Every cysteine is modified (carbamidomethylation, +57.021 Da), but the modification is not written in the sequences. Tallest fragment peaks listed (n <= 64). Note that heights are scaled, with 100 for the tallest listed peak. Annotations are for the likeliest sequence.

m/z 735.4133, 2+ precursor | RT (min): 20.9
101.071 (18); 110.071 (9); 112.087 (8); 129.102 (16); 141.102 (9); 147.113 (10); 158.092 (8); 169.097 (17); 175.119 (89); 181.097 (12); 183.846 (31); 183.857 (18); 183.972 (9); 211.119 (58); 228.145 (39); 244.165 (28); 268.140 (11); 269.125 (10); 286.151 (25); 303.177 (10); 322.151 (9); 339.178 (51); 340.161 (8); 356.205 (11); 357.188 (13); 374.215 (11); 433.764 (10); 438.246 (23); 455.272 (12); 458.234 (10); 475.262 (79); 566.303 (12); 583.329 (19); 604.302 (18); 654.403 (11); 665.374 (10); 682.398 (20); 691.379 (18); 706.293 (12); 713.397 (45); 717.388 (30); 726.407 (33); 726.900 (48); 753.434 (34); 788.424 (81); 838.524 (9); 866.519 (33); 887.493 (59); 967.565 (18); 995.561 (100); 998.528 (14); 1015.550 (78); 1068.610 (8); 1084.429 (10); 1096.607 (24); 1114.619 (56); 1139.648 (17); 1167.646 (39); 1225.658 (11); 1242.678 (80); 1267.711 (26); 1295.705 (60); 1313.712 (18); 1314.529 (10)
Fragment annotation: 175.119: y1 +R, 303.177: y2 +Q, 374.215: y3 +A, 475.262: y4 +T, 604.302: y5 +E, 717.388: y6 +L, 788.424: y7 +A, 887.493: y8 +V, 1015.550: y9 +Q, 1114.619: y10 +V, 1242.678: y11 +Q, 228.145: b2 +AR, 356.205: b3 +Q, 455.272: b4 +V, 583.329: b5 +Q, 682.398: b6 +V, 753.434: b7 +A, 866.519: b8 +L, 433.764: b8^2+, 995.561: b9 +E, 1096.607: b10 +T, 1167.646: b11 +A, 1295.705: b12 +Q, 158.092: y1-17, 286.151: y2-17, 357.188: y3-17, 458.234: y4-17, 998.528: y9-17, 1225.658: y11-17, 691.379: y12-17^2+, 211.119: b2-17, 339.178: b3-17, 438.246: b4-17, 566.303: b5-17, 665.374: b6-17, 654.403: a6, 838.524: a8, 967.565: a9, 1068.610: a10, 1139.648: a11, 1267.711: a12, 726.407: precursor-18^2+, 726.900: precursor-17^2+, 101.071: imm Q, 112.087: imm R-17
Peptide call: ARQVQVALETAQR [very strong, 99%]
Molecular formula: C61H108N22O20 | Error: +0.7 ppm | Intensity explained: 83% | Cleavages seen: 11 of 12 | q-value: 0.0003 | Protein: Plectin (PLEC, Q15149) | Protein positions: 1697-1709 | Organism: Homo sapiens | Precursor neutral mass: 1468.812 Da | Order not fixed by the main ion series: A1-R2

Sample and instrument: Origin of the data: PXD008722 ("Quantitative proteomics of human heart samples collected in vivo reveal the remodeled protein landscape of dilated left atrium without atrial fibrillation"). Taxon: Homo sapiens. The sample: material: right atrium biopsy; clinical group: mitral valve regurgitation; fraction: 10. The sample was digested using trypsin. Fragmentation: HCD; instrument: Q Exactive.